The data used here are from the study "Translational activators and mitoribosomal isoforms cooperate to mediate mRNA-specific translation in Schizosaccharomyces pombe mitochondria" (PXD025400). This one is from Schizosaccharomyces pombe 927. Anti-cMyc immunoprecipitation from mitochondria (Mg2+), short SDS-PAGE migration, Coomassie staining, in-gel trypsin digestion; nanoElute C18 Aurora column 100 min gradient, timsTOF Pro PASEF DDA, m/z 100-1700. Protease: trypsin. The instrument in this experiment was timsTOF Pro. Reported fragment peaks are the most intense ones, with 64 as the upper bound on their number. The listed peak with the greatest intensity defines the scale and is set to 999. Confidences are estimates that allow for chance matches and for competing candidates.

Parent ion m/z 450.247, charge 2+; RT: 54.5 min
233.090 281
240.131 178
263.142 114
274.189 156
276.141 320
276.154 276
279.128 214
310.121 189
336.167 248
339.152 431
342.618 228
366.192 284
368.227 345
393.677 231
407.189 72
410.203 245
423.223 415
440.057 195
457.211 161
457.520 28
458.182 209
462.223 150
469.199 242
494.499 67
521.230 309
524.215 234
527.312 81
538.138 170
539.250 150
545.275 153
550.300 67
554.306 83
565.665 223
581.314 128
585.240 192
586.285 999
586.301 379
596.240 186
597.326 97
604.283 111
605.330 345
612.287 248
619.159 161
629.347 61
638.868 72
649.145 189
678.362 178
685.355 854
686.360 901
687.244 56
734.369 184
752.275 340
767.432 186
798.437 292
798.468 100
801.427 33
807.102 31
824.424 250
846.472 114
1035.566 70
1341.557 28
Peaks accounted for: 276.15 [y2]; 410.20 [internal VYF]; 423.22 [y3]; 539.25 [internal VYFE]; 586.29 [y4]; 685.36 [y5]; 798.44 [y6]
Ranked matches:
* TIVYFEK | 0.99
Modifications: none
Chemical formula: C44H66N8O12
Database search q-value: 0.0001
Precursor neutral mass: 898.479 Da
Order not shown by the fragments: E6-K7